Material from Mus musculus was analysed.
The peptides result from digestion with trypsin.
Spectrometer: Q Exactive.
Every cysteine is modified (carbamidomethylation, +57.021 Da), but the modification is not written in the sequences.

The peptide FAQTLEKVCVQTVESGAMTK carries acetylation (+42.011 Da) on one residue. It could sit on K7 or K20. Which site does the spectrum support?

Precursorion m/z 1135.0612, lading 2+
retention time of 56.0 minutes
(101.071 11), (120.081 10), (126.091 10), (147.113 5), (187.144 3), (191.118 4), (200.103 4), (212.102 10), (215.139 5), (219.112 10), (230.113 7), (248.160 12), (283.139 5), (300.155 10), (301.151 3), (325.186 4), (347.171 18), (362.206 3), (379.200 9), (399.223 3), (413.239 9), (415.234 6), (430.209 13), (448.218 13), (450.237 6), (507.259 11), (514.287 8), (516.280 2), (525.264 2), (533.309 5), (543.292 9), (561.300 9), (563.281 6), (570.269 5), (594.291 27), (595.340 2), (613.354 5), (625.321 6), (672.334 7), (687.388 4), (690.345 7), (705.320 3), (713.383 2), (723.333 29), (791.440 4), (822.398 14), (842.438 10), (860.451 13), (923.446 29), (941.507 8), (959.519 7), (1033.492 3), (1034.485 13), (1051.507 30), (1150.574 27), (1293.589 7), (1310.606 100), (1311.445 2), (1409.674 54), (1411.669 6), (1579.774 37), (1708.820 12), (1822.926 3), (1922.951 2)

FAQTLEK[Acetyl]VCVQTVESGAMTK, with K7 as the site. K7 fits y10 at 1051.507, y12 at 1310.606 and y13 at 1409.674; the alternative, K20, fails to.

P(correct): 99%
Ions assigned: y12 (1310.606), y13 (1409.674), y14 (1579.774), y10 (1051.507), y9 (923.446), y7 (723.333), y11 (1150.574), y6 (594.291), b3 (347.171), y8 (822.398), b4 (448.218), b4-18 (430.209), b7 (860.451), y10-17 (1034.485), y15 (1708.820), y2 (248.160), imm. Q (101.071), y5 (507.259), imm. F (120.081), internal QT-18 (212.102), imm. K(ac)-17 (126.091), internal EK[Acetyl] (300.155), b7-18 (842.438), b2 (219.112), internal LEK[Acetyl] (413.239), b5-18 (543.292), y3 (379.200), b5 (561.300), internal TLEK[Acetyl] (514.287), b8-18 (941.507), y12-17 (1293.589), b6-18 (672.334), b6 (690.345), internal QT (230.113), b8 (959.519), y4 (450.237), a5 (533.309), internal TL (215.139), internal AQT-18 (283.139), y1 (147.113), a2 (191.118), internal AQ (200.103), y7-18 (705.320), y10-18 (1033.492), internal EK[Acetyl]V (399.223), internal TL-28 (187.144), internal AQT (301.151), y17 (1922.951)